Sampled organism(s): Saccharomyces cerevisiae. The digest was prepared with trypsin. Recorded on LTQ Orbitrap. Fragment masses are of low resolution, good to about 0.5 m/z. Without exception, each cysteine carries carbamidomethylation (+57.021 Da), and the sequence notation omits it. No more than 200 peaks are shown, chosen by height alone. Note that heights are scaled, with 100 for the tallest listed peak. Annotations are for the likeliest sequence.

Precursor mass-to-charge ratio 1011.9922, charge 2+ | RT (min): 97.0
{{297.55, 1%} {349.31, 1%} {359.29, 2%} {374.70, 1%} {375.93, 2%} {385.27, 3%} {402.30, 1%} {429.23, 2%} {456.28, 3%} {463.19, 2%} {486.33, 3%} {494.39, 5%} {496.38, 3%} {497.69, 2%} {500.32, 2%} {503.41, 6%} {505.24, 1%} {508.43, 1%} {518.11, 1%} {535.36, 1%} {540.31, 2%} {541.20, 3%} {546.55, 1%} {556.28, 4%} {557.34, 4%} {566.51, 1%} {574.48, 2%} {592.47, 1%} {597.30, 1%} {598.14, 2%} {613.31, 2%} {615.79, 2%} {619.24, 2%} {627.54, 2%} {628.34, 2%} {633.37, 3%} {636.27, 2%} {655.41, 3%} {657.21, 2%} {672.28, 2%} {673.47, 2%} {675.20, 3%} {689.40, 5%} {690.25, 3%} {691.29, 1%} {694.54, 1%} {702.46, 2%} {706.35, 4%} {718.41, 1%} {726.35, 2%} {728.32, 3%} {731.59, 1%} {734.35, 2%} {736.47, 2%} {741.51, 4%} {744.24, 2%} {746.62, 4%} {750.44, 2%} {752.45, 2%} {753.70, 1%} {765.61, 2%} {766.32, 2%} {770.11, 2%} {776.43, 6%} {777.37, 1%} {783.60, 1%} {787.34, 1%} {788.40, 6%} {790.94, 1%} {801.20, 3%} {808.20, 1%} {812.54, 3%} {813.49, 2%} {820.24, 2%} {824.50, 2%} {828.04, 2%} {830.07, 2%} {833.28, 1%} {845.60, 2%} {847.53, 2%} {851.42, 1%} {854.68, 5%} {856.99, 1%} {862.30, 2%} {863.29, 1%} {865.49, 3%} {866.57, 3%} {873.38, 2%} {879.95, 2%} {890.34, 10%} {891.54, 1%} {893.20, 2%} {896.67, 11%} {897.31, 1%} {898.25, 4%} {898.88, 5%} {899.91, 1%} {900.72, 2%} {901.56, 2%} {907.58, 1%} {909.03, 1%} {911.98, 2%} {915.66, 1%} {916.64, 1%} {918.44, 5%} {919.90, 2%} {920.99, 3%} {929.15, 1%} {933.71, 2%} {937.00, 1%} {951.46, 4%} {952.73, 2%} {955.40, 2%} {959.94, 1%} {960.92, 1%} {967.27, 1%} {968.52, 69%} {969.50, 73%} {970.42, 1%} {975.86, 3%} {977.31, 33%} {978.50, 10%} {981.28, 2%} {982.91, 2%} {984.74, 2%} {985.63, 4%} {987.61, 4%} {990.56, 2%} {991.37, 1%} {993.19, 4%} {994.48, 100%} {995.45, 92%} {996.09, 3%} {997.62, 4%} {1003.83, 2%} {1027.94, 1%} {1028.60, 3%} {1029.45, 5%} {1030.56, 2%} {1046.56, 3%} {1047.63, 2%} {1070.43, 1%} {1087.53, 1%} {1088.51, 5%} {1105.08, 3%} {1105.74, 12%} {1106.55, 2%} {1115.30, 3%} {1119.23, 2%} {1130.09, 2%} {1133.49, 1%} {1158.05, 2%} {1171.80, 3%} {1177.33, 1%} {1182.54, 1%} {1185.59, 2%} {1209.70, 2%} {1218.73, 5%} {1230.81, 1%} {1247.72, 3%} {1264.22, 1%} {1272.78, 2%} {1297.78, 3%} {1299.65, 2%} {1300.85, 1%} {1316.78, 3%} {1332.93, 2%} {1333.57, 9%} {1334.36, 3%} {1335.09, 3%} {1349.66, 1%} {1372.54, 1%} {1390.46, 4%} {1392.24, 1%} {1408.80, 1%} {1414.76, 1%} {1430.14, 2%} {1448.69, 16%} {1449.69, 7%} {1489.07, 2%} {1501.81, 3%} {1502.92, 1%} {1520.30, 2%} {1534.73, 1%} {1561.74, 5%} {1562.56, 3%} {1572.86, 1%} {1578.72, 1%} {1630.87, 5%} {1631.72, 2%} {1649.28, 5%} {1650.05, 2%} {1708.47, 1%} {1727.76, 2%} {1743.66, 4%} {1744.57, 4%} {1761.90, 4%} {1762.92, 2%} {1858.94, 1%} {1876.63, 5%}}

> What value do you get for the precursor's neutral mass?
Using (m/z − 1.00728) × 2, the mass is 2021.970 Da.

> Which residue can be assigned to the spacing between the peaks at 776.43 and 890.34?
Taking the difference yields 113.91, in agreement with asparagine (N), residue mass 114.04.

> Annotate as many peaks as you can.
* 503.41 = y4
* 689.40 = y5
* 776.43 = y6
* 890.34 = y7
* 977.31 = y8
* 1105.74 = y9
* 1218.73 = y10
* 1333.57 = y11
* 1448.69 = y12
* 1561.74 = y13
* 918.44 = b8
* 1046.56 = b9
* 1247.72 = b11
* 1761.90 = b15
* 486.33 = y4-17
* 873.38 = y7-17
* 1088.51 = y9-17
* 788.40 = b7-17
* 1028.60 = b9-18
* 1029.45 = b9-17
* 1630.87 = b14-18
* 777.37 = y6 M+1
* 978.50 = y8 M+1
* 1030.56 = b9-17 M+1
* 1047.63 = b9 M+1
* 1106.55 = y9 M+1
* 1449.69 = y12 M+1
* 1562.56 = y13 M+1
* 1762.92 = b15 M+1

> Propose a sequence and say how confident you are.
INSFLDDLQSNSWQLDK (confidence 0.99)

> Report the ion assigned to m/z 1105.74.
It is y9 at m/z 1105.74: the last 9 residues (QSNSWQLDK), charge 1+.

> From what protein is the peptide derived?
Vacuolar import and degradation protein 22 (VID22, Q05934), residues 441 to 457.